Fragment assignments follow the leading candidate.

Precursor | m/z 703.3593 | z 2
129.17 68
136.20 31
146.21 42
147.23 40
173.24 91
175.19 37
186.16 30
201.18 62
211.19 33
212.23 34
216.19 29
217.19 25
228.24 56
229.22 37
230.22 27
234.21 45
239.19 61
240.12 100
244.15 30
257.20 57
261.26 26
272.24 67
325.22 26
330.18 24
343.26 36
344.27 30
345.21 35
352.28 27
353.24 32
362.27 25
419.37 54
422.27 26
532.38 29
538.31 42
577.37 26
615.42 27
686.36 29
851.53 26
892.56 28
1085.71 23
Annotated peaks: 234.21 [y2 +SK], 362.27 [y3 +Q], 419.37 [y4 +G], 532.38 [y5 +L], 851.53 [y8 +ATM(+15.99)], 257.20 [b2 +QQ], 129.17 [y1-H2O], 216.19 [y2-H2O], 239.19 [b2-H2O], 240.12 [b2-NH3], 352.28 [b3-H2O], 353.24 [b3-NH3], 538.31 [b5-NH3]
Leading candidate: QQLNAATM(+15.99)LGQSK
Match confidence: 99%
Could also be: none
PTMs: oxidation on M8
Formula: C57H100N18O21S
Theoretical neutral mass: 1404.7031 Da
Precursor mass error: +0.7 ppm
Share of listed intensity explained: 38%
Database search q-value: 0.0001
Protein match: Multifunctional fusion protein (LOC551113, A0A7M7GYT3)
Protein's organism: Apis mellifera
Order not shown by the fragments: L3-A5, A6-M8, S12-K13

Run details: Source species: Apis mellifera. The sample: material: hemocytes; extract: cell-surface tryptic shaving peptides. The peptides come from proteins digested with trypsin. The spectra come from Orbitrap Exploris 240, and fragmentation was by HCD. MS2 resolution: low (0.5 m/z tolerance).